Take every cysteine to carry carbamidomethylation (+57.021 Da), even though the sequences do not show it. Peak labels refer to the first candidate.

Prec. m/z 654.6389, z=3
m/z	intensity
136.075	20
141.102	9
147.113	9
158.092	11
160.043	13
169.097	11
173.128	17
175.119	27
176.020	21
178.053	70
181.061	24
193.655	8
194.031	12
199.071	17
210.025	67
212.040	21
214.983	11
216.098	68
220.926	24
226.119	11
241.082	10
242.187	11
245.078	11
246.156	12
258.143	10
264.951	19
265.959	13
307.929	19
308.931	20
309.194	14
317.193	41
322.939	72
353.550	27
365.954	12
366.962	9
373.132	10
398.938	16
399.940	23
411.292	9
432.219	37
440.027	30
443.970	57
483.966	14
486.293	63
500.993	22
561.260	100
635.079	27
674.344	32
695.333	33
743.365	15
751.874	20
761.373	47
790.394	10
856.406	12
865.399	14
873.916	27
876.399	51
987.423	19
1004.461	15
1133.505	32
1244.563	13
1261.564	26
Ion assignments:
  158.09 y1-17
  175.12 y1
  199.07 b2-17
  216.10 b2
  242.19 internal LK
  245.08 internal ED
  246.16 y2
  317.19 y3
  373.13 internal QED
  432.22 y4
  561.26 y5
  674.34 y6
  695.33 y12^2+
  743.37 y7-18
  751.87 y13^2+
  761.37 y7
  865.40 y15-17^2+
  873.92 y15^2+
  876.40 y8
  1004.46 y9
  1133.51 y10
  1261.56 y11
Top candidate: SQEDLKQEQDSIEDAAR (99%)
Modified residues: none; Molecular formula: C78H128N24O35; Share of listed intensity explained: 42%; Backbone bonds with an ion: 14 of 16; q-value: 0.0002; Neutral mass: 1960.895 Da; Order taken from the database: S1-Q2, E3-D4

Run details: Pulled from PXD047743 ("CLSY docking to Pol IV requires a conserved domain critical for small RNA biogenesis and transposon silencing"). Sampled organism(s): Arabidopsis thaliana. Sample conditions: material: flowers, immunoprecipitated. Proteins were subjected to digestion with trypsin. Measurements were performed with Q Exactive as the instrument.